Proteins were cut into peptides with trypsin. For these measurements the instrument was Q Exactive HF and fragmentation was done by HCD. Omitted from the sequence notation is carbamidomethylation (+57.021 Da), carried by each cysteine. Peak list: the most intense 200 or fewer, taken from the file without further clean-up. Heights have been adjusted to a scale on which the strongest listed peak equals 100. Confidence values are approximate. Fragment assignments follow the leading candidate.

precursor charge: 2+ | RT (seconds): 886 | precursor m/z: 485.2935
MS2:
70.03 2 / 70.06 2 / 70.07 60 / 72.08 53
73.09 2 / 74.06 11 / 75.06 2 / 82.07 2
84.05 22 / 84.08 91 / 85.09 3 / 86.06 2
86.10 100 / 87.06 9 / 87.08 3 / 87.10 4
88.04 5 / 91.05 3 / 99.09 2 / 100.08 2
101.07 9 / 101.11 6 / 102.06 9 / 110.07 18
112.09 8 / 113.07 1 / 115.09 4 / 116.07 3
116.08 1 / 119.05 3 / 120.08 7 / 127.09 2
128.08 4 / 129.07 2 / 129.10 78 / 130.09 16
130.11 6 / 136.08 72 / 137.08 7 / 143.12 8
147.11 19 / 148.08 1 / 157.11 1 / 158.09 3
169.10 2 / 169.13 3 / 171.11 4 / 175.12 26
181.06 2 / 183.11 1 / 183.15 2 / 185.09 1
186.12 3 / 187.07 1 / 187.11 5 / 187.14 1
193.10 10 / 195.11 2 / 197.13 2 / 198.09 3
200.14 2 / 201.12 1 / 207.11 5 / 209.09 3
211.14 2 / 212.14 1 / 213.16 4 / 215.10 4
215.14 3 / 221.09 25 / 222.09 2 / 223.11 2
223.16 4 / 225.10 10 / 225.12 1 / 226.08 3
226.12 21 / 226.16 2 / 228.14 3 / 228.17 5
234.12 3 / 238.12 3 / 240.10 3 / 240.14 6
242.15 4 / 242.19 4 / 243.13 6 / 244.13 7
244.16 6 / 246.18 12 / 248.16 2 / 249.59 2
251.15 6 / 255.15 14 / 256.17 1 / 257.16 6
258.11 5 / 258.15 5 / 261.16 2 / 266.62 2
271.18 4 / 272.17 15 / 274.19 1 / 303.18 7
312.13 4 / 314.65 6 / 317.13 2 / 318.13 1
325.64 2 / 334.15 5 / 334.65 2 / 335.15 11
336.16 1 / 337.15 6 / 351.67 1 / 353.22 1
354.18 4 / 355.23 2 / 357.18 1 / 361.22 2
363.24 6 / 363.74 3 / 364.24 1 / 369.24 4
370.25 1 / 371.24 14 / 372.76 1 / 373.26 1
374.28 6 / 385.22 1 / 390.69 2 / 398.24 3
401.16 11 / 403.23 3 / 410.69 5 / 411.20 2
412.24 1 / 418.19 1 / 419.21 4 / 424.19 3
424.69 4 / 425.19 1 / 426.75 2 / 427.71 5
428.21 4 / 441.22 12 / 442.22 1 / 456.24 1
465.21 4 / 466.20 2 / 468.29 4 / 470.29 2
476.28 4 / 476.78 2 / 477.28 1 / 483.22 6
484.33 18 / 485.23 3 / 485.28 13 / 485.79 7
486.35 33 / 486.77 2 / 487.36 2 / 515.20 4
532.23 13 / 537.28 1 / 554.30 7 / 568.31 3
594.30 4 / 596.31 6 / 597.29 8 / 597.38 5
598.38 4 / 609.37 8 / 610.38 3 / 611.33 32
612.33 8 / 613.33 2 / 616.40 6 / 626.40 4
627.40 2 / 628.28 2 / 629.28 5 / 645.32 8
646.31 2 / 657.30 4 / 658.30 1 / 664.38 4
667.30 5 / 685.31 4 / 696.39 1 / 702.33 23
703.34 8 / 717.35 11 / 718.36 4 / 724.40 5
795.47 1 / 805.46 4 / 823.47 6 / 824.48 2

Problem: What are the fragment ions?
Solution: 147.11 y1 +K, 246.18 y2 +V, 374.28 y3 +K, 487.36 y4 +L, 616.40 y5 +E, 372.76 y6 2+ +K, 226.08 b2 +(pyro)-QN, 354.18 b3 +K, 483.22 b4 +E, 596.31 b5 +L, 724.40 b6 +K, 823.47 b7 +V, 412.24 b7 2+, 129.10 y1-H2O, 130.09 y1-NH3, 228.17 y2-H2O, 337.15 b3-NH3, 465.21 b4-H2O, 466.20 b4-NH3, 805.46 b7-H2O, 403.23 b7-H2O 2+, 84.05 a1, 198.09 a2, 568.31 a5, 795.47 a7, 476.28 p-H2O 2+, 72.08 V immonium, 84.08 K-NH3 immonium, 86.10 L/I immonium, 87.06 N immonium, 101.07 Q immonium, 101.11 K immonium, 102.06 E immonium, 73.09 V immonium isotope, 85.09 K-NH3 immonium isotope, 87.10 L/I immonium isotope, 130.11 y1-H2O isotope, 373.26 y6 2+ isotope, 824.48 b7 isotope

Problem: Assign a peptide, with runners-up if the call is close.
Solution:
  (pyro)-QNKELKVK 98%

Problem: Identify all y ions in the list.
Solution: y1, y2, y3, y4, y5 and y6.

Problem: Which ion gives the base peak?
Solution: The ion at m/z 86.10 is L/I immonium, corresponding to the immonium ion of leucine or isoleucine.